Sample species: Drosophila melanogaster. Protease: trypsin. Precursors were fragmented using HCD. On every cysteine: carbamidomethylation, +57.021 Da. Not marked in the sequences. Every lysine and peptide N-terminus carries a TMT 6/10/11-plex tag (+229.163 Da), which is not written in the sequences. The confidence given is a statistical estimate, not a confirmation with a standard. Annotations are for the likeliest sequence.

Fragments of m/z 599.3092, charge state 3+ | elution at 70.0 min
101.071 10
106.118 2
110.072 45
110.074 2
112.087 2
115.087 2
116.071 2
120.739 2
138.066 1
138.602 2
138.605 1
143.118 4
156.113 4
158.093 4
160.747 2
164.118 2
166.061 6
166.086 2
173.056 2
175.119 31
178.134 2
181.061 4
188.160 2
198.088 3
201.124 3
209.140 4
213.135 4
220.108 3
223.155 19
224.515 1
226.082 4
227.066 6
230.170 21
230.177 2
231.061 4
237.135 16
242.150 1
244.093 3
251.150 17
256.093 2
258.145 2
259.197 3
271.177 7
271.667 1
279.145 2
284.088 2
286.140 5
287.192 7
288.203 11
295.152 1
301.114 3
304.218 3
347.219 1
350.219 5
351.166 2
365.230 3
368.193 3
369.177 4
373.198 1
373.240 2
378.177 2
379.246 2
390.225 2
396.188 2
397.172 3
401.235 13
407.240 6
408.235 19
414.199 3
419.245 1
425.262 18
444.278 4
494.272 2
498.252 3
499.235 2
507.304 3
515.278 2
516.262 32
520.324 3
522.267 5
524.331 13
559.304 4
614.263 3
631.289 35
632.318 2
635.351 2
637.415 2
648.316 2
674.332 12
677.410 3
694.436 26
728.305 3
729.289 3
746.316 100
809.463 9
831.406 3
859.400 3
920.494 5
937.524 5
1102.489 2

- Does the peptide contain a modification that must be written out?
  Nope.

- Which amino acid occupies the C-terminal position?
  Arginine, written R.

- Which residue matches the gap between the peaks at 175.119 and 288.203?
  Difference 113.084, in line with leucine or isoleucine (L/I) (residue mass 113.084).

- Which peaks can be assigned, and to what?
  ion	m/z
y1 +R	175.119
y2 +I	288.203
y3 +H	425.262
y3^2	213.135
y4 +V	524.331
y5 +L	637.415
y6 +G	694.436
y7 +D	809.463
y8 +Q	937.524
b1 +G	287.192
b2 +N	401.235
b3 +D	516.262
b4 +D	631.289
b5 +D	746.316
b6 +I	859.400
b8 +QD	1102.489
y1-NH3	158.093
y2-NH3	271.177
y3-NH3	408.235
y4-NH3	507.304
y6-NH3	677.410
y8-NH3	920.494
y11-NH3^2	632.318
b3-H2O	498.252
b3-NH3	499.235
b4-NH3	614.263
b5-H2O	728.305
b5-NH3	729.289
a1	259.197
a2	373.240
a6	831.406
DG internal	173.056
VH-CO internal	209.140
HI-CO internal	223.155
DD internal	231.061
VH internal	237.135
IQ internal	242.150
QD internal	244.093
HI internal	251.150
DGL internal	286.140
QDG internal	301.114
LVH internal	350.219
GLVH internal	407.240
IQDG internal	414.199
immonium Q	101.071
immonium H	110.072
immonium R-NH3	112.087
cleaved tag	230.170

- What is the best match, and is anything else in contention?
  GNDDDIQDGLVHIR (0.99)

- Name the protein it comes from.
  Eukaryotic translation initiation factor eIF1 (eIF1, Q9VZS3), residues 18 to 31.

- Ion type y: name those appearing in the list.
  y1, y2, y3, y4, y5, y6, y7 and y8.

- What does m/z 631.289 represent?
  m/z 631.289 is labelled b4, which refers to the first 4 residues (GNDD), charge 1+.